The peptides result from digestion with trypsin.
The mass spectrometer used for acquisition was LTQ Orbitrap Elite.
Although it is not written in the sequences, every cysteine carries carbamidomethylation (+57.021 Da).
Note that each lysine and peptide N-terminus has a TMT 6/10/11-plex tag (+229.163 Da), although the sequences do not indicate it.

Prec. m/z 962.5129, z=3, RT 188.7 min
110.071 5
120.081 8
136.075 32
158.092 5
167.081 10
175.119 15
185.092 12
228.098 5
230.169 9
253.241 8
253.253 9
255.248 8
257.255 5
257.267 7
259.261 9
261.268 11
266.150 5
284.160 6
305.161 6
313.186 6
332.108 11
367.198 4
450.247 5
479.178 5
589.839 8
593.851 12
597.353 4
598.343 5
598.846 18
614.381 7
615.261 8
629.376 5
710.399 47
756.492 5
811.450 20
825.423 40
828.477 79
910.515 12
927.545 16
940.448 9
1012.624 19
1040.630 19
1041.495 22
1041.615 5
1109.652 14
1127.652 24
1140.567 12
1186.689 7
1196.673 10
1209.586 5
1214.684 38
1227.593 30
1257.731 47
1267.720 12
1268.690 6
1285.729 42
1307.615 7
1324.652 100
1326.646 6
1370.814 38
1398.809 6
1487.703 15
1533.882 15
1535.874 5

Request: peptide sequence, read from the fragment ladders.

The 3+ precursor ion, m/z 962.5129, has neutral mass 2884.517 Da.

Beginning at water plus a proton (19.018), read the y ions from the C-terminus:
y1 175.119: +156.101 = R
y3 450.247: +275.128 = possibly F + Q (order not shown)
y5 710.399: +260.152 = possibly F + L/I (order not shown)
y6 825.423: +115.024 = D
y7 940.448: +115.025 = D
y8 1041.495: +101.047 = T
y9 1140.567: +99.072 = V
y10 1227.593: +87.026 = S
y11 1324.652: +97.059 = P
y12 1487.703: +163.051 = Y
Last y ion to whole peptide (MH+): 1397.82 = residues left unassigned

b ions read from the N-terminal end; the starting point is a proton (1.007):
b ion 614.381: +613.374 = residues left unassigned
b ion 828.477: +214.096 = possibly D + V (order not shown)
b ion 927.545: +99.068 = V
b ion 1040.630: +113.085 = L/I
b ion 1127.652: +87.022 = S
b ion 1214.684: +87.032 = S
b ion 1285.729: +71.045 = A
b ion 1398.809: +113.080 = L/I

Partial sequence: [gap 613.374][gap 214.096]VLSSALYPSVTDD[gap 260.152][gap 275.128]R. I and L are not distinguished.

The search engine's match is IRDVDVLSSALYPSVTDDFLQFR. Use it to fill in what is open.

(+229.16)-IRD weighs 613.375, for the gap of 613.374.
VD weighs 214.095, for the gap of 214.096.
FL weighs 260.152, for the gap of 260.152.
QF weighs 275.127, for the gap of 275.128.
Total: 2884.517 Da calculated, 2884.517 Da from the precursor.

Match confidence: 99%
Marked peaks: 175.119 [y1+ +R], 450.247 [y3+ +QF], 710.399 [y5+ +FL], 825.423 [y6+ +D], 940.448 [y7+ +D], 1041.495 [y8+ +T], 1140.567 [y9+ +V], 1227.593 [y10+ +S], 1324.652 [y11+ +P], 1487.703 [y12+ +Y], 614.381 [b3+ +IRD], 828.477 [b5+ +VD], 927.545 [b6+ +V], 1040.630 [b7+ +L], 1127.652 [b8+ +S], 1214.684 [b9+ +S], 1285.729 [b10+ +A], 1398.809 [b11+ +L], 158.092 [y1-NH3+], 305.161 [y2-NH3+], 1209.586 [y10-H2O+], 1307.615 [y11-NH3+], 597.353 [b3-NH3+], 811.450 [b5-NH3+], 910.515 [b6-NH3+], 1109.652 [b8-H2O+], 1196.673 [b9-H2O+], 598.846 [b9-H2O++], 1267.720 [b10-H2O+], 1268.690 [b10-NH3+], 1186.689 [a9+], 1257.731 [a10+], 1370.814 [a11+], 167.081 [internal PS-H2O], 185.092 [internal PS], 266.150 [internal PSV-H2O], 284.160 [internal PSV], 332.108 [internal TDD], 479.178 [internal TDDF], 615.261 [internal PSVTDD], 120.081 [imm F], 136.075 [imm Y], 230.169 [whole tag]